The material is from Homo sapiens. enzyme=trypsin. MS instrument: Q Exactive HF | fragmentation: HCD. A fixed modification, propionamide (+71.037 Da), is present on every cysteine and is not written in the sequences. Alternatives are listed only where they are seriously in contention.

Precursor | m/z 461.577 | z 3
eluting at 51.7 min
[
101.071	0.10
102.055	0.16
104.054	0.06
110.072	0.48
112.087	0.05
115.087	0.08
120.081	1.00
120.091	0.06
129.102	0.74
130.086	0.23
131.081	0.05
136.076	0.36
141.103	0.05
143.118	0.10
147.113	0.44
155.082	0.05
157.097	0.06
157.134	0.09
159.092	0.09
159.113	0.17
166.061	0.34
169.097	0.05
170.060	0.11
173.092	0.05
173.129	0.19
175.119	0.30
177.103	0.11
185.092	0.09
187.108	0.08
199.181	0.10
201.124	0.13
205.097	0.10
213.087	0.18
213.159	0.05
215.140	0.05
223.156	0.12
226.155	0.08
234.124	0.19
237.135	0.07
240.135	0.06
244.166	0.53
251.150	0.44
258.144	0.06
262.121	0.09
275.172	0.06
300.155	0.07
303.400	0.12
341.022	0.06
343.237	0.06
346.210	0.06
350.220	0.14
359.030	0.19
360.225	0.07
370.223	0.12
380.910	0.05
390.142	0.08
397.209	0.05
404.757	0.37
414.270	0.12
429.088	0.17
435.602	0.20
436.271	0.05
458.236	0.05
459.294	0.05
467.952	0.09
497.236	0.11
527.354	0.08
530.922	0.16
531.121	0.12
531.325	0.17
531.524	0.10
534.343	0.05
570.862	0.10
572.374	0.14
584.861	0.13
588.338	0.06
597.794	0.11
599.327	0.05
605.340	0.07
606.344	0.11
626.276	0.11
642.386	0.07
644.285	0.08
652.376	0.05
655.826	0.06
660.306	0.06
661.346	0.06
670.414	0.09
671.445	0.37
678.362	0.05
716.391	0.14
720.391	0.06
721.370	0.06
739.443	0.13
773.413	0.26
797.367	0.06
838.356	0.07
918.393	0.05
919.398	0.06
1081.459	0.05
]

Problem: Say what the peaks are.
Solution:
- y1-H2O+, 129.102
- y2+, 244.166
- y1+, 147.113
- y1-NH3+, 130.086
- a1+, 102.055
- y7+, 739.443
- y4+, 414.270
- y7++, 370.223
- b5-H2O+, 497.236
- b6-H2O+, 626.276
- b4-NH3++, 185.092
- y2-H2O+, 226.155
- b6+, 644.285
- y5+, 527.354
- y6+, 642.386
- b8-H2O+, 838.356
- y3+, 343.237
- a2+, 173.092

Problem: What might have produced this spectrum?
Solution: EAKGEEPDIAVPK (confidence 99%)

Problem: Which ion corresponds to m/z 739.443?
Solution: The ion y7+ gives the peak at m/z 739.443; it corresponds to the last 7 residues (PDIAVPK), charge 1+.